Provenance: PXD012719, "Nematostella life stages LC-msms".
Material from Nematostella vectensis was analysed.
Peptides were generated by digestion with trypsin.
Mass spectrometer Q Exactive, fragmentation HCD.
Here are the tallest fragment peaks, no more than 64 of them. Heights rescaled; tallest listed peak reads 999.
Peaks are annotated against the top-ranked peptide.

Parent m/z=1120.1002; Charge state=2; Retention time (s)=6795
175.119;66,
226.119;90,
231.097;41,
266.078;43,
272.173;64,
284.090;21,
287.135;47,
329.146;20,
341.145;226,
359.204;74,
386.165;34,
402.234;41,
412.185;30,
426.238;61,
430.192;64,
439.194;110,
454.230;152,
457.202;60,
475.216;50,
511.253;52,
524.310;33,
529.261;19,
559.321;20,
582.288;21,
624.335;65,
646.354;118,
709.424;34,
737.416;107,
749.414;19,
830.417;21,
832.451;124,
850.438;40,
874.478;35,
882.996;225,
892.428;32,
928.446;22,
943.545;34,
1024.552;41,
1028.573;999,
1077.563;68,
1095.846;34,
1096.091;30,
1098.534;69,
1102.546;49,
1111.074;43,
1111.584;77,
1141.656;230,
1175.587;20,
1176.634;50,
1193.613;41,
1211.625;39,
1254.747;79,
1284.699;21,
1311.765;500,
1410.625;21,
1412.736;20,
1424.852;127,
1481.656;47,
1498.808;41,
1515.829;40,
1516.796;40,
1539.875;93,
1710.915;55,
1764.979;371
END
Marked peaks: {"231.097": "b2", "412.185": "b4-H2O", "430.192": "b4", "511.253": "b5-H2O", "524.310": "y4", "529.261": "b5", "582.288": "b6-H2O", "1024.552": "y8", "1102.546": "b10", "1111.074": "precursor-H2O 2+", "1111.584": "precursor-NH3 2+", "1284.699": "y10", "1412.736": "y11", "1710.915": "y14"}
Call: TEAQVANLQFLHTYVTYLK, strong, 90%
Modifications: none
Chemical formula: C104H159N25O30
Calculated mass: 2238.1685 Da
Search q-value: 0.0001
Taxon: Nematostella vectensis
Observed mass: 2238.186 Da